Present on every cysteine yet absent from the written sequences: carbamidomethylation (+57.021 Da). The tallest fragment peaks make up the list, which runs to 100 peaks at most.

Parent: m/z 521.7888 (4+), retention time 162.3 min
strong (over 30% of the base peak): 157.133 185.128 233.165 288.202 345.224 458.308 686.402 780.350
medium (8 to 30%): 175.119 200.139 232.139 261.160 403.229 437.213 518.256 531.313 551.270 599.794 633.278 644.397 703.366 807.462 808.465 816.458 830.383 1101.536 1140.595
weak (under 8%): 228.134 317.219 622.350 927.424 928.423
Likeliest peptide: AIIPANINHPEVEPMIIGR 90%
PTMs: none
Precursor error: +0.6 ppm
Bonds covered: 8 of 18
Protein: Phosphomethylpyrimidine synthase (thiC, Q88DA5)
Ion assignments:
* 175.119 = y1
* 232.139 = y2
* 345.224 = y3
* 458.308 = y4
* 686.402 = y6
* 1140.595 = y10
* 185.128 = b2
* 807.462 = b8
* 157.133 = a2

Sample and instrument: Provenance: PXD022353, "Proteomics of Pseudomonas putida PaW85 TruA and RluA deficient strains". The analysed material came from Pseudomonas putida KT2440. Sample conditions: strain: PaW85 (KT2440 isogenic); material: whole cells; genotype: truA deletion; medium: M9 glucose + casamino acids; time: mid-log phase. The sample was digested using trypsin. The instrument was LTQ Orbitrap XL.